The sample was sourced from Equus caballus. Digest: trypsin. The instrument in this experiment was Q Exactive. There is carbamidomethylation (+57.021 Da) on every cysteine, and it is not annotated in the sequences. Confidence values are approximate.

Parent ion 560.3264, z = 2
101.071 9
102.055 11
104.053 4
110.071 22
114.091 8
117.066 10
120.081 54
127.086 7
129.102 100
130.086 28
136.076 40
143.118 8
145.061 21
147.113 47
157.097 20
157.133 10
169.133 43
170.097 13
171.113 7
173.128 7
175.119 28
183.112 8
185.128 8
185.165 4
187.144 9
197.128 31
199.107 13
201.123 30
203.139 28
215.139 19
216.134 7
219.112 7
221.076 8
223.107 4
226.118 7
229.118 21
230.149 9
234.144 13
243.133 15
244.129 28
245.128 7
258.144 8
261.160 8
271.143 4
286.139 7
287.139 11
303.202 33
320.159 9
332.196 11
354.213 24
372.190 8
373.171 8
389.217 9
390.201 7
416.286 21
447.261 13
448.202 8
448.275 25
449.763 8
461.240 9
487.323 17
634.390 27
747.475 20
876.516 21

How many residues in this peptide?
It has 11 residues.

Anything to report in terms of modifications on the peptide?
No, nothing to report.

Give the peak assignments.
147.11 y1 +K, 303.20 y3 +GV, 416.29 y4 +I, 487.32 y5 +A, 634.39 y6 +F, 747.48 y7 +L, 876.52 y8 +E, 145.06 b2 +SG, 244.13 b3 +V, 373.17 b4 +E, 129.10 y1-H2O, 130.09 y1-NH3, 226.12 b3-H2O, 117.07 a2, 216.13 a3, 286.14 GVE internal, 332.20 LFA internal, 372.19 ELF-H2O internal, 389.22 FAIG internal, 390.20 ELF internal, 461.24 ELFA internal, 102.06 Imm-E, 120.08 Imm-F

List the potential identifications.
1. SGVELFAIGVK, 99%

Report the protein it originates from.
Collagen alpha-1(XIV) chain (COL14A1, A0A9L0RD15), residues 285 to 295.

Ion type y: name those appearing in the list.
y1, y3, y4, y5, y6, y7 and y8.

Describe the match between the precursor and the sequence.
The computed m/z is 560.3241; the error is therefore +4.2 ppm.

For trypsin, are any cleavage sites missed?
No site was missed.